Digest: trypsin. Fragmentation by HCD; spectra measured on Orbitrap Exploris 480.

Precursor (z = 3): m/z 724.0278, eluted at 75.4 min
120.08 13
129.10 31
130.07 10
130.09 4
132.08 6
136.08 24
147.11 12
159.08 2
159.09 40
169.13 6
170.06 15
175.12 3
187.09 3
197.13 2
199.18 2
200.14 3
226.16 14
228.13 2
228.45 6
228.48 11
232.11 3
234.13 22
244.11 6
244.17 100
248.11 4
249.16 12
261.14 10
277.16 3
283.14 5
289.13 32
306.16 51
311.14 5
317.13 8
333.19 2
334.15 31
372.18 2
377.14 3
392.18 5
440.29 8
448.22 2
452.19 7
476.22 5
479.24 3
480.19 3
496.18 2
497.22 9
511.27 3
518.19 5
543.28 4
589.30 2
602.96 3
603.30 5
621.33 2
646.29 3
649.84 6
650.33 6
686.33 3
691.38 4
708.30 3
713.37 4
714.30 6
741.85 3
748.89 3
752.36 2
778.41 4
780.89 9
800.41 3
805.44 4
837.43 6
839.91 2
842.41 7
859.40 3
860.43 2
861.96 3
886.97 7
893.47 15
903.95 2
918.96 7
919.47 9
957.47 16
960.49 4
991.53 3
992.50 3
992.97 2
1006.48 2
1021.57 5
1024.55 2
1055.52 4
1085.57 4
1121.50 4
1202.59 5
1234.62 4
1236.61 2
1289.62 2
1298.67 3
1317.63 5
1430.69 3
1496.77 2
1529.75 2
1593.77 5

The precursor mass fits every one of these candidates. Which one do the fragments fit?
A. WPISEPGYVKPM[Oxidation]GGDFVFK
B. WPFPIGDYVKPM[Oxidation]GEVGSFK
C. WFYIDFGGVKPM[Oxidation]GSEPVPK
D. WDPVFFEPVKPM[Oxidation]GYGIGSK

Final answer: C, WFYIDFGGVKPM[Oxidation]GSEPVPK.

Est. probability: 99%
Labelled peaks: 120.08 (immonium F); 129.10 (y1-H2O); 130.09 (y1-NH3); 136.08 (immonium Y); 147.11 (y1); 159.09 (immonium W); 169.13 (int PV-CO); 197.13 (int PV); 226.16 (y2-H2O); 244.17 (y2); 283.14 (int FY-CO); 306.16 (a2); 311.14 (int FY); 334.15 (b2); 377.14 (int DFGG); 392.18 (int YID); 440.29 (y4); 479.24 (y9++); 497.22 (b3); 518.19 (int PM[Oxidation]GSE); 543.28 (y10++); 621.33 (y12++); 649.84 (y13++); 713.37 (y7); 748.89 (y15-CH4SO++); 780.89 (y15++); 837.43 (y16++); 842.41 (y8-H2O); 886.97 (y17-CH4SO++); 893.47 (y9-CH4SO); 918.96 (y17++); 919.47 (y17++ isotope); 957.47 (y9); 960.49 (y18-CH4SO++); 992.50 (y18++); 1021.57 (y10-CH4SO); 1085.57 (y10); 1298.67 (y13); 1496.77 (y15-CH4SO)